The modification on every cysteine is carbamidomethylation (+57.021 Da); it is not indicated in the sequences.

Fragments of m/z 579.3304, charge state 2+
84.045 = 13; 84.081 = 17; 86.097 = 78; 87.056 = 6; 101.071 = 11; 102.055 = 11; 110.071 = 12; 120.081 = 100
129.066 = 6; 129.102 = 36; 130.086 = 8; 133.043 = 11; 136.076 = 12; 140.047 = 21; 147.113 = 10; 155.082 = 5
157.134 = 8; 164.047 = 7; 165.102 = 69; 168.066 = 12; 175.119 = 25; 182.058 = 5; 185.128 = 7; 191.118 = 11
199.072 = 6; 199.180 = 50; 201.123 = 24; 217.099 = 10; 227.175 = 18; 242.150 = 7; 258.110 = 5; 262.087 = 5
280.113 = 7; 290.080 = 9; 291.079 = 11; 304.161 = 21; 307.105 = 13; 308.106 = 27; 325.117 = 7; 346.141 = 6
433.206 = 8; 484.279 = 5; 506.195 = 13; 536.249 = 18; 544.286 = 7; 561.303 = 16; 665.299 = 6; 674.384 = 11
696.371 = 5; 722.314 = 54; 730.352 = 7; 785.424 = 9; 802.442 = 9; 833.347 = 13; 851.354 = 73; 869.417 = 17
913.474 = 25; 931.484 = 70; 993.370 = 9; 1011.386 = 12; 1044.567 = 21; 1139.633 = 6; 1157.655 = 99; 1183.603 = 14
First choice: LIEQLKEER [almost certain, 99%]
Error: +0.9 ppm; Matched intensity: 41%; Cleavages seen: 8 of 8; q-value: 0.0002; Protein match: Luc7-like protein 3 (NEMVEDRAFT_v1g137810, A7SYE8); Residues: 153-161; Species: Nematostella vectensis; Precursor neutral mass: 1156.646 Da; Stretches of unproven order: none
Explained peaks: y1 = 175.119 | y2 = 304.161 | y3 = 433.206 | y4 = 561.303 | y5 = 674.384 | y6 = 802.442 | y7 = 931.484 | y8 = 1044.567 | b2 = 227.175 | b4 = 484.279 | y7-H2O = 913.474 | a2 = 199.180 | precursor = 1157.655 | Imm-E-H2O = 84.045 | Imm-K-NH3 = 84.081 | Imm-L/I = 86.097 | Imm-Q = 101.071 | Imm-E = 102.055

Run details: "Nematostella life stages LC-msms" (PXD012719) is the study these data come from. The analysed material came from Nematostella vectensis. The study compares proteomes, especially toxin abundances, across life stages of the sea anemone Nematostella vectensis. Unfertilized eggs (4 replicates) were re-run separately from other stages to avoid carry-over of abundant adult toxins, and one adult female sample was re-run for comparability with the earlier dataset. The proteins had been digested by trypsin. Acquired on Q Exactive. Processing: isotope clusters collapsed and converted to charge 1; other peaks left as measured.